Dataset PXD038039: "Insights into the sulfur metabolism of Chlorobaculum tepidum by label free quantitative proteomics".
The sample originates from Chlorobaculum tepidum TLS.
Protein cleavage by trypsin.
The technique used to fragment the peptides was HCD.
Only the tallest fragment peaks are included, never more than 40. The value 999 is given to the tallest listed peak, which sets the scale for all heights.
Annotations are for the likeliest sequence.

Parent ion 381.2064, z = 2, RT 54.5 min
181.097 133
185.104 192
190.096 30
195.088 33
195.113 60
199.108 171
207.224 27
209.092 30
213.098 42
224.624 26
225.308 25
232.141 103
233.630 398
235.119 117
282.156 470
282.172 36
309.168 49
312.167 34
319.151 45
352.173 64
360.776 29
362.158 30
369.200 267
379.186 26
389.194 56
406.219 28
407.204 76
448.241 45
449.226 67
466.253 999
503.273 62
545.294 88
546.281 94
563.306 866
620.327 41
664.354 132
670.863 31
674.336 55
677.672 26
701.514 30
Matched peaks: 466.25 [y_4], 563.31 [y_5], 282.16 [y_5^2+], 233.63 [y_4^2+], 369.20 [y_3], 199.11 [b_2], 181.10 [b_2-H2O], 664.35 [y_6], 235.12 [internal PH], 232.14 [y_2], 546.28 [y_5-NH3], 449.23 [y_4-NH3], 352.17 [y_3-NH3], 195.11 [internal PP], 389.19 [internal PPHG], 448.24 [y_4-H2O], 195.09 [internal HG]
Sequences that fit:
1. PTPPHGR (prob. 99%)
Mods: none | Chemical formula: C33H52N12O9 | Error: +0.3 ppm | Explained intensity: 79% | Cleavages seen: 5 of 6 | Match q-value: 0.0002 | Species: Chlorobaculum tepidum | Precursor neutral mass: 760.398 Da | Residues whose order the peaks leave open: G6-R7